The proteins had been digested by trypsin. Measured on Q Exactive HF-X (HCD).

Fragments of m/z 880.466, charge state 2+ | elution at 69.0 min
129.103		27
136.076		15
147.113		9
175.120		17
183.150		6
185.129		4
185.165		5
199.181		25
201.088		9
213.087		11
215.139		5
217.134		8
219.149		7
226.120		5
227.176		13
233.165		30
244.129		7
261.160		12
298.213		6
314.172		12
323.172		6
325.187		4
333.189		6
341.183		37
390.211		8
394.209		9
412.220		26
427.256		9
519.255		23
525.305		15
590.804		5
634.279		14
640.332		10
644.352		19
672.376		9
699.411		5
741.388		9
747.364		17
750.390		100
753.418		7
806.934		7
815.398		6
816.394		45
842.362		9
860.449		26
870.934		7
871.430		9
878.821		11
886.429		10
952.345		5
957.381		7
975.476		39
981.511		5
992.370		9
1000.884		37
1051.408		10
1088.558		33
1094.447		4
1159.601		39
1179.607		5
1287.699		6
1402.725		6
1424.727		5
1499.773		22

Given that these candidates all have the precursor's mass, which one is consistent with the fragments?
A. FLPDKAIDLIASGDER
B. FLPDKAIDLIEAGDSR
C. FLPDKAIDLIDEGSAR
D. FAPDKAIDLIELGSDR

FLPDKAIDLIDEGSAR, labeled C. The number of matched b and y ions is 15 for A, 15 for B, 18 for C and 2 for D.

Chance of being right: 99%
Fragment assignments:
y1 175.12
int AI 185.13
int LI-CO 199.18
int PD 213.09
int LI 227.18
a2 233.17
int DK 244.13
b2 261.16
y3 333.19
int PDK 341.18
y4 390.21
int PDKA 412.22
y5 519.26
int PDKAI 525.31
y6 634.28
int PDKAID 640.33
y12 2+ 644.35
b6 672.38
y14-H2O 2+ 741.39
y7 747.36
y14 2+ 750.39
y15 2+ 806.93
y8 860.45
y9 975.48
y10 1088.56
y11 1159.60
y12 1287.70
y13 1402.73
y14 1499.77